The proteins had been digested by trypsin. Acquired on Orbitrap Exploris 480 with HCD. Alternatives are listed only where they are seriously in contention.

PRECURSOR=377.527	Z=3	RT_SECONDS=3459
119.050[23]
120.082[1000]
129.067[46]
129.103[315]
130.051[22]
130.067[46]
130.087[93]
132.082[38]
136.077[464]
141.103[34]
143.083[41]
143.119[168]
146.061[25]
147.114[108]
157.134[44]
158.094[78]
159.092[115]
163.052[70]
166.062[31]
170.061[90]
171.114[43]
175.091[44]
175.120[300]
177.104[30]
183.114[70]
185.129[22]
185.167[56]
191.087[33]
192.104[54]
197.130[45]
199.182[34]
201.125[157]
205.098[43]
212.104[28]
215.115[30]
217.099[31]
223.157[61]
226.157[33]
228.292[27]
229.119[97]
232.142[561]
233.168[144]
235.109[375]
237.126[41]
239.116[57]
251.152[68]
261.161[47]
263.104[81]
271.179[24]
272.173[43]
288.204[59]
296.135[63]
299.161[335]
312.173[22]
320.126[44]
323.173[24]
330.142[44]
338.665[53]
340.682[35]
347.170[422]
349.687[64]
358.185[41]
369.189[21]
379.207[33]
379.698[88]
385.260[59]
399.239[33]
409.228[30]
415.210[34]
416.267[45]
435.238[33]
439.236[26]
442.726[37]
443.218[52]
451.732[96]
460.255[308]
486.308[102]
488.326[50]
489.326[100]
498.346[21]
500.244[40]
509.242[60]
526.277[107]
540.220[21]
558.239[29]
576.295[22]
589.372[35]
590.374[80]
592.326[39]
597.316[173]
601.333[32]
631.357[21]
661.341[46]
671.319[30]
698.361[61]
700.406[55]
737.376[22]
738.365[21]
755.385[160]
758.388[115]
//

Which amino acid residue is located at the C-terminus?
That is arginine (R).

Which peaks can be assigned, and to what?
175.120 is y1, 232.142 is y2, 347.170 is y3, 460.255 is y4, 597.316 is y5, 299.161 is y5^2, 698.361 is y6, 349.687 is y6^2, 755.385 is y7, 451.732 is y8^2, 509.242 is y9^2, 229.119 is b2, 671.319 is b6, 158.094 is y1-NH3, 215.115 is y2-NH3, 330.142 is y3-NH3, 340.682 is y6-H2O^2, 737.376 is y7-H2O, 738.365 is y7-NH3, 369.189 is y7-H2O^2, 442.726 is y8-H2O^2, 443.218 is y8-NH3^2, 500.244 is y9-H2O^2, 201.125 is a2, 177.104 is int. FG-CO, 205.098 is int. FG, 223.157 is int. HI-CO, 235.109 is int. DF-CO, 239.116 is int. TH, 251.152 is int. HI, 263.104 is int. DF, 296.135 is int. GTH, 320.126 is int. DFG, 120.082 is immonium F

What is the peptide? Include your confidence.
IDFGTHIN[Deamidated]GR
Match probability: 0.99

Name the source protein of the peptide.
Methionine aminopeptidase 2 (A0A8R2AKR1), residues 239 to 248.

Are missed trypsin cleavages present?
No site was missed.

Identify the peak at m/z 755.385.
The ion observed at m/z 755.385 is y7. It represents the last 7 residues (GTHINGR), charge 1+.